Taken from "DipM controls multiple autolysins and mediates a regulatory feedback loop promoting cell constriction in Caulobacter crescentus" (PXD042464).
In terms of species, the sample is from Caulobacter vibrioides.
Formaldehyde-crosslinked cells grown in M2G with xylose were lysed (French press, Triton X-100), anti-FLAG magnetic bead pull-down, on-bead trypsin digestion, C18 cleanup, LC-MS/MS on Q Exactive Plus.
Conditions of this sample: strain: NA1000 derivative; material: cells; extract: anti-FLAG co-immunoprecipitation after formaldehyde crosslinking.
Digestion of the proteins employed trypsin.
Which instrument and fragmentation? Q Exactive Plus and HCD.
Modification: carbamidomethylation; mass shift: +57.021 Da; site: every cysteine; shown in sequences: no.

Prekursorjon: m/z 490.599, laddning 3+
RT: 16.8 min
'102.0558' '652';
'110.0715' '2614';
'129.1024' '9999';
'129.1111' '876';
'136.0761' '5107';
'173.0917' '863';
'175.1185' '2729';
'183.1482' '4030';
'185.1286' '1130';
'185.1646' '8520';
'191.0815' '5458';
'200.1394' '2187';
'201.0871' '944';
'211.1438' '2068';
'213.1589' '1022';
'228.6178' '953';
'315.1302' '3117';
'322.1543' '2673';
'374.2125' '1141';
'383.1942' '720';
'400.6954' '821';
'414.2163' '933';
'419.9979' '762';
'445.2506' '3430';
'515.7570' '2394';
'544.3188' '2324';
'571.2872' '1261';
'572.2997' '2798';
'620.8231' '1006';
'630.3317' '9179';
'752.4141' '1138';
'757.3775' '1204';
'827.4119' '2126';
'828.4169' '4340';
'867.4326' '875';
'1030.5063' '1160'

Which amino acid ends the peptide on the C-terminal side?
The residue is arginine (R).

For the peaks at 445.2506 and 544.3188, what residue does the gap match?
The spacing of 99.0682 matches valine (V), whose residue mass is 99.0684.

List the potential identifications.
KTPLYDAHVAAGAR
ID confidence: almost certain, 99%

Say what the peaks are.
110.0715 is immonium H, 136.0761 is immonium Y, 175.1185 is y1, 374.2125 is y4, 414.2163 is y12³⁺, 445.2506 is y5, 515.7570 is y10²⁺, 544.3188 is y6, 572.2997 is y11²⁺, 620.8231 is y12²⁺, 752.4141 is y8, 867.4326 is y9, 1030.5063 is y10